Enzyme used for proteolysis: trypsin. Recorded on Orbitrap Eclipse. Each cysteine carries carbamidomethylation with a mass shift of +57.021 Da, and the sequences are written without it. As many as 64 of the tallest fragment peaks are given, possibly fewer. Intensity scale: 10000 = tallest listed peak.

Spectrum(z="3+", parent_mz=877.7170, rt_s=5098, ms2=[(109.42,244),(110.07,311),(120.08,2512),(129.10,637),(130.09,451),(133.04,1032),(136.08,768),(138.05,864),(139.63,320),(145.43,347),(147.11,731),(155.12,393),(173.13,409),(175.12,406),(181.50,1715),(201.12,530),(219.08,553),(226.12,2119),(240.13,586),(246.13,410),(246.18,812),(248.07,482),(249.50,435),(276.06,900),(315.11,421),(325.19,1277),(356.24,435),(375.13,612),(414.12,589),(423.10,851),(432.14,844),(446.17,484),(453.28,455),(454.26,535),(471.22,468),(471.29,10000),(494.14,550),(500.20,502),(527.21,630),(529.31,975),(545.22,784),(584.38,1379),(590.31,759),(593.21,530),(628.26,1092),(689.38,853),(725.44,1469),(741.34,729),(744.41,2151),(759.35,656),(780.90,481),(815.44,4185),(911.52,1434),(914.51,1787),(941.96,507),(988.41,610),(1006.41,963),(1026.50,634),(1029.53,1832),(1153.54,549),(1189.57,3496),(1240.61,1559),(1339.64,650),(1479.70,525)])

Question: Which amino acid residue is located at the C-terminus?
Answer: K = lysine.

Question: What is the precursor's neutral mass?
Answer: 2630.129 Da = 3 × (m/z − 1.00728).

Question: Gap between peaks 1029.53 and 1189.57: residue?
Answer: The observed gap, 160.04, agrees with the residue mass of cysteine (C) with carbamidomethylation, 160.03.

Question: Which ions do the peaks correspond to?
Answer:
147.11 → y1
246.18 → y2
471.29 → y4
584.38 → y5
744.41 → y6
815.44 → y7
914.51 → y8
1029.53 → y9
1189.57 → y10
201.12 → b2
545.22 → b6
759.35 → b8
1006.41 → b10
129.10 → y1-18
130.09 → y1-17
454.26 → y4-17
240.13 → b3-18
527.21 → b6-18
741.34 → b8-18
988.41 → b10-18
173.13 → a2
219.08 → internal AM[+15.9949]
226.12 → internal PQ
248.07 → internal SC
276.06 → internal CD
325.19 → internal PQV
375.13 → internal CDV
423.10 → internal M[+15.9949]CD
446.17 → internal CDVA
494.14 → internal AM[+15.9949]CD
120.08 → F immonium
133.04 → C(cam) immonium

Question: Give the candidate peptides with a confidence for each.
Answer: ISGDGDLTSCFAAM[+15.9949]CDVACLPQVK
ID confidence: good
Alternative assignments: nothing close

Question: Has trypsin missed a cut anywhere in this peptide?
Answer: Missed sites: 0.

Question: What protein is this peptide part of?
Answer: Anonymous antigen-1, putative (TGME49_312630, S8ERI9), residues 649 to 672.

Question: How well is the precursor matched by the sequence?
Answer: Referenced to the computed m/z of 877.7234, the error is -7.3 ppm.